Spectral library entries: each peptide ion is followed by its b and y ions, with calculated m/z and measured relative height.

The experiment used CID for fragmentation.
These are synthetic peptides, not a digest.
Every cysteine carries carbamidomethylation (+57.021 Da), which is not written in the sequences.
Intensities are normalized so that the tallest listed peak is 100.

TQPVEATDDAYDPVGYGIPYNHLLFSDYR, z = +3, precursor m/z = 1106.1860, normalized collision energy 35
```
687.310:2 = y5
712.852:14 = y11²⁺
797.904:5 = y13²⁺
879.436:3 = y14²⁺
907.947:5 = y15²⁺
1006.007:18 = y17²⁺
1063.521:8 = y18²⁺
1145.052:6 = y19²⁺
1180.571:2 = y20²⁺
1191.516:2 = b11
1238.084:5 = y21²⁺
1295.598:6 = y22²⁺
1306.543:5 = b12
1346.122:17 = y23²⁺
1381.640:9 = y24²⁺
1424.696:8 = y11
1446.162:14 = y25²⁺
1490.188:2 = b27²⁺
1502.665:2 = b14
1544.222:100 = y27²⁺
1892.855:2 = b18
```

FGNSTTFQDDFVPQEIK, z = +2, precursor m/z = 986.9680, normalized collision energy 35
```
389.239:1 = y3
517.298:1 = y4
614.351:100 = y5
713.419:9 = y6
755.336:1 = b7
860.488:6 = y7
883.394:3 = b8
884.923:2 = y15²⁺
913.434:1 = y16²⁺
975.515:5 = y8
998.421:2 = b9
1090.542:11 = y9
1113.448:4 = b10
1218.600:11 = y10
1260.517:3 = b11
1359.585:40 = b12
1365.668:10 = y11
1466.716:10 = y12
1567.764:4 = y13
1584.697:2 = b14
1654.796:1 = y14
1713.739:2 = b15
1826.823:2 = b16
```

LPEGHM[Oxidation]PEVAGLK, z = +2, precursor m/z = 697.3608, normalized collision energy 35
```
211.144:2 = b2
260.197:2 = y2
317.218:5 = y3
340.187:4 = b3
388.255:12 = y4
397.208:2 = b4
454.203:2 = b8²⁺
487.324:16 = y5
499.260:10 = y9²⁺
503.737:2 = b9²⁺
527.771:20 = y10²⁺
534.267:19 = b5
539.255:2 = b10²⁺
567.766:18 = b11²⁺
592.292:21 = y11²⁺
616.366:2 = y6
624.308:8 = b12²⁺
640.819:100 = y12²⁺
681.302:35 = b6
713.419:69 = y7
778.355:2 = b7
860.455:24 = y8
907.398:9 = b8
997.514:9 = y9
1006.466:8 = b9
1054.535:19 = y10
1077.503:8 = b10
1134.525:7 = b11
1183.578:17 = y11
1247.609:15 = b12
```

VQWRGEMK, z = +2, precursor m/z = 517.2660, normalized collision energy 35
```
147.113:2 = y1
228.134:7 = b2
278.153:45 = y2
403.703:3 = y6²⁺
444.213:1 = b7²⁺
464.217:5 = y4
467.732:16 = y7²⁺
570.315:3 = b4
620.318:3 = y5
756.379:100 = b6
806.398:35 = y6
887.419:33 = b7
934.456:1 = y7
```

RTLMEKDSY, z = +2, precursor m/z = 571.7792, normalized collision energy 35
```
182.081:12 = y1
258.156:3 = b2
269.113:25 = y2
321.142:1 = y5²⁺
371.240:16 = b3
380.213:6 = b6²⁺
384.140:6 = y3
386.663:1 = y6²⁺
437.726:86 = b7²⁺
443.205:3 = y7²⁺
481.242:100 = b8²⁺
493.729:1 = y8²⁺
502.281:44 = b4
512.235:18 = y4
631.323:66 = b5
641.278:10 = y5
759.418:63 = b6
772.318:5 = y6
874.445:45 = b7
885.402:3 = y7
961.477:11 = b8
986.450:4 = y8
```

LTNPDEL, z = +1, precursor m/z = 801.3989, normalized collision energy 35
```
329.182:3 = b3
376.171:1 = y3
473.224:100 = y4
541.262:12 = b5
587.267:43 = y5
670.304:59 = b6
688.315:4 = y6
```

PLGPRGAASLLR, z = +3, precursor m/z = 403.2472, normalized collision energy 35
```
211.144:4 = b2
470.788:4 = y9²⁺
488.319:1 = y4
499.299:100 = y10²⁺
555.841:23 = y11²⁺
```

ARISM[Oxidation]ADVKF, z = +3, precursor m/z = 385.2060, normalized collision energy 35
```
166.086:17 = y1
228.146:6 = b2
254.642:1 = y4²⁺
288.152:14 = b5²⁺
290.160:5 = y5²⁺
294.181:3 = y2
323.671:15 = b6²⁺
341.230:3 = b3
363.678:53 = y6²⁺
393.250:11 = y3
407.194:2 = y7²⁺
428.262:4 = b4
430.718:2 = b8²⁺
463.736:2 = y8²⁺
494.766:100 = b9²⁺
508.277:20 = y4
575.297:9 = b5
579.314:21 = y5
646.334:2 = b6
860.429:3 = b8
```

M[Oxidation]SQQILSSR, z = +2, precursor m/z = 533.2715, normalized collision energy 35
```
175.119:4 = y1
235.075:11 = b2
262.151:20 = y2
288.179:4 = y5²⁺
349.183:100 = y3
363.133:16 = b3
416.238:5 = y7²⁺
459.754:3 = y8²⁺
462.267:83 = y4
491.192:17 = b4
575.351:35 = y5
604.276:41 = b5
703.410:39 = y6
717.360:41 = b6
804.392:11 = b7
831.468:29 = y7
891.424:3 = b8
918.500:8 = y8
```

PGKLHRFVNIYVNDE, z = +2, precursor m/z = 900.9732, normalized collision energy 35
```
377.130:7 = y3
396.261:2 = b4
468.282:1 = b8²⁺
476.199:2 = y4
525.304:3 = b9²⁺
533.319:2 = b5
581.846:6 = b10²⁺
639.262:15 = y5
663.378:22 = b11²⁺
689.421:6 = b6
703.347:2 = y11²⁺
712.912:49 = b12²⁺
752.346:3 = y6
769.933:16 = b13²⁺
823.936:4 = y13²⁺
827.447:100 = b14²⁺
836.489:9 = b7
852.447:4 = y14²⁺
866.389:4 = y7
935.557:17 = b8
1049.600:8 = b9
1162.684:37 = b10
1268.627:4 = y10
1325.748:13 = b11
1405.686:5 = y11
1424.816:5 = b12
1518.770:2 = y12
```

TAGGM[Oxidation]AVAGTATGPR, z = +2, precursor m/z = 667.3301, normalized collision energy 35
```
272.172:3 = y2
329.193:13 = y3
330.177:2 = y7²⁺
430.241:12 = y4
434.170:3 = b5
501.278:13 = y5
505.208:7 = b6
524.266:1 = y11²⁺
552.777:1 = y12²⁺
581.288:10 = y13²⁺
602.326:9 = y6
604.276:27 = b7
659.347:68 = y7
675.313:2 = b8
730.384:100 = y8
732.334:4 = b9
829.453:28 = y9
833.382:5 = b10
900.490:21 = y10
904.419:3 = b11
1005.467:5 = b12
1047.525:3 = y11
1104.547:1 = y12
1161.568:4 = y13
```

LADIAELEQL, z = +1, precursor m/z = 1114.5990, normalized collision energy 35
```
413.239:2 = b4
484.277:2 = b5
502.287:1 = y4
613.319:20 = b6
631.330:4 = y5
702.367:3 = y6
726.403:28 = b7
815.451:2 = y7
855.446:59 = b8
930.478:2 = y8
983.504:100 = b9
1001.515:3 = y9
```

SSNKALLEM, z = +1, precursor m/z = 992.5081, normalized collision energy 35
```
392.185:1 = y3
417.209:11 = b4
488.246:19 = b5
601.330:49 = b6
704.401:9 = y6
714.414:100 = b7
818.444:7 = y7
843.457:94 = b8
```

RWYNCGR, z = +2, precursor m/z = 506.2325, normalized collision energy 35
```
175.119:12 = y1
232.140:6 = y2
310.651:5 = b4²⁺
335.142:2 = y5²⁺
343.188:17 = b2
390.666:3 = b5²⁺
392.171:7 = y3
419.177:7 = b6²⁺
428.182:3 = y6²⁺
620.294:29 = b4
669.277:42 = y5
780.325:20 = b5
837.346:42 = b6
855.357:100 = y6
```